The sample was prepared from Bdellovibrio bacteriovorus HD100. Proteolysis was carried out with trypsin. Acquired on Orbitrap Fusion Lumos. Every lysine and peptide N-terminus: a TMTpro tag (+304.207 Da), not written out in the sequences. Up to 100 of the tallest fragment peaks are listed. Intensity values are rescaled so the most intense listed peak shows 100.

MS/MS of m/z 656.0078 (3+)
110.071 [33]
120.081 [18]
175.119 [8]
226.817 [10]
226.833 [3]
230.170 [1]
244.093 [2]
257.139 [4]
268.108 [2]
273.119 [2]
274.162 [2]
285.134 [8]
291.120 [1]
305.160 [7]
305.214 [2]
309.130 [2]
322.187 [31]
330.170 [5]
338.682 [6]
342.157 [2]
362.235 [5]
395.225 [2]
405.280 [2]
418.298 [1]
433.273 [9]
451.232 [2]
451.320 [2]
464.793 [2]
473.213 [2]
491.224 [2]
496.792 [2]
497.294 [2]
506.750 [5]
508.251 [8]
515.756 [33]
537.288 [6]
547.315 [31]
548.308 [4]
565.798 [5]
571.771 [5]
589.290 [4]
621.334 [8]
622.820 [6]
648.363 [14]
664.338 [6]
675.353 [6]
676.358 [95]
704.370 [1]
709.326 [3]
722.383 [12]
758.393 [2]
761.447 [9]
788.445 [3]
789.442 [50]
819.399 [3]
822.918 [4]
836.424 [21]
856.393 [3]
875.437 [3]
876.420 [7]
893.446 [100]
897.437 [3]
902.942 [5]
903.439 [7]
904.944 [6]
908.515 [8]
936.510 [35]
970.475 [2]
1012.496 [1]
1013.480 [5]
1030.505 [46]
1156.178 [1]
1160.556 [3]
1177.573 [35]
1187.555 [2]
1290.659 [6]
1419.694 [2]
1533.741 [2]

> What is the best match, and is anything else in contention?
GANEIFHGNTLGEFR
Assignment confidence: 99%

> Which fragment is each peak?
175.119 is y1 +R, 322.187 is y2 +F, 451.232 is y3 +E, 508.251 is y4 +G, 621.334 is y5 +L, 722.383 is y6 +T, 836.424 is y7 +N, 893.446 is y8 +G, 1030.505 is y9 +H, 515.756 is y9 2+, 1177.573 is y10 +F, 589.290 is y10 2+, 1290.659 is y11 +I, 1419.694 is y12 +E, 1533.741 is y13 +N, 362.235 is b1 +G, 433.273 is b2 +A, 547.315 is b3 +N, 676.358 is b4 +E, 789.442 is b5 +I, 936.510 is b6 +F, 537.288 is b7 2+ +H, 565.798 is b8 2+ +G, 622.820 is b9 2+ +N, 758.393 is b12 2+ +TLG, 822.918 is b13 2+ +E, 305.160 is y2-NH3, 491.224 is y4-NH3, 704.370 is y6-H2O, 819.399 is y7-NH3, 875.437 is y8-H2O, 876.420 is y8-NH3, 1012.496 is y9-H2O, 1013.480 is y9-NH3, 506.750 is y9-H2O 2+, 1160.556 is y10-NH3, 664.338 is b10-H2O 2+, 405.280 is a2, 648.363 is a4, 761.447 is a5, 908.515 is a6, 244.093 is internal NE, 257.139 is internal FH-CO, 273.119 is internal GNT, 285.134 is internal FH, 309.130 is internal HGN, 342.157 is internal FHG, 110.071 is H immonium, 120.081 is F immonium, 305.214 is whole tag